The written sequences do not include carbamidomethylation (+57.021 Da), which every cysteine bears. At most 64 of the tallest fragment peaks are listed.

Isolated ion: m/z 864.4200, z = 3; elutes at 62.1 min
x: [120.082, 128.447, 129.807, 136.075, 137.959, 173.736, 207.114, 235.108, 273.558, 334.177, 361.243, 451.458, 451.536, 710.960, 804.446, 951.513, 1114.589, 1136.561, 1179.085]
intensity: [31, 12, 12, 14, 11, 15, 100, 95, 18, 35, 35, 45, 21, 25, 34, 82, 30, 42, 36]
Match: SFVLEFHFEPN[Deamidated]EYFTNEVLTK
How sure: 0.50
Alternative assignments: SFVLEFHFEPNEYFTNEVLTK at M+1 - 0.40
Either deamidation, or the instrument picked a heavier isotope.
Source protein: Nucleosome assembly protein 1-like 1 (NAP1L1, P55209) | Position in protein: 211-231 | Measured neutral mass: 2590.238 Da
Peaks accounted for (best match): a2+ = 207.114 | b2+ = 235.108 | y8+ = 951.513 | b9+ = 1136.561 | y19++ = 1179.085 | b3+ = 334.177 | y3+ = 361.243 | y7+ = 804.446 | imm. F = 120.082 | y9+ = 1114.589 | imm. Y = 136.075

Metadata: Source organism: Homo sapiens. Fragmented using HCD.